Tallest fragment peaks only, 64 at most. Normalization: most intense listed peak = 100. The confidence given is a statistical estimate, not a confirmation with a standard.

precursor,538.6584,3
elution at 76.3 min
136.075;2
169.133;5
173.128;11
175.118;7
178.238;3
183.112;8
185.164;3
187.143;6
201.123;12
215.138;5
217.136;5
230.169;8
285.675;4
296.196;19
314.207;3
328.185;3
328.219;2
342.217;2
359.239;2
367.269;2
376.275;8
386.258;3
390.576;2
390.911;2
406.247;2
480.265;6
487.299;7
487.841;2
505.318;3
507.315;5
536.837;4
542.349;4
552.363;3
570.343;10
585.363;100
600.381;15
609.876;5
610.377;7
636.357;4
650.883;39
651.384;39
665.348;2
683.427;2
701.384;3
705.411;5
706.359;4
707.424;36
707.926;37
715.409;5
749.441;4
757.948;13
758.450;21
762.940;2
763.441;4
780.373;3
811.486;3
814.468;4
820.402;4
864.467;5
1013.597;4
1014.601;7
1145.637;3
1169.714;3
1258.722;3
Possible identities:
1) VTIMPK[TMT6plex]DIQLAR [65%]
2) VTIMPK[TMT6plex]DLQLAR [35%]
I/L variants: identical fragment masses.
Observed mass: 1612.953 Da
Explained peaks (top candidate):
- 173.128: a2
- 175.118: y1
- 183.112: b2-H2O
- 187.143: int(TI-CO)
- 201.123: b2
- 215.138: int(TI)
- 230.169: tag ion
- 296.196: b3-H2O
- 314.207: b3
- 342.217: y3-NH3
- 359.239: y3
- 487.299: y4
- 536.837: y7(2+)
- 570.343: int(PK[TMT6plex]D)
- 585.363: y8(2+)
- 600.381: y5
- 650.883: y9(2+)
- 651.384: y9(2+) iso1
- 683.427: int(PK[TMT6plex]DI)
- 701.384: int(MPK[TMT6plex]D)
- 707.424: y10(2+)
- 707.926: y10(2+) iso1
- 715.409: y6
- 749.441: y11-NH3(2+)
- 757.948: y11(2+)
- 758.450: y11(2+) iso1
- 811.486: int(PK[TMT6plex]DIQ)
- 1169.714: y8

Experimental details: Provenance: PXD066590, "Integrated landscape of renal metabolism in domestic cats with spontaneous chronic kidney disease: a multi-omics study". Taxon: Felis catus. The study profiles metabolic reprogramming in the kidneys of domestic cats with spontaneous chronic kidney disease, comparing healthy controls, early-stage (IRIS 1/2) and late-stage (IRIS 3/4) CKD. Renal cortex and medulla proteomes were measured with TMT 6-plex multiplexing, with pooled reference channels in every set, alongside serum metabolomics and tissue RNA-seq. Conditions of this sample: material: kidney cortex. Digested with trypsin. The data come from Orbitrap Fusion Lumos.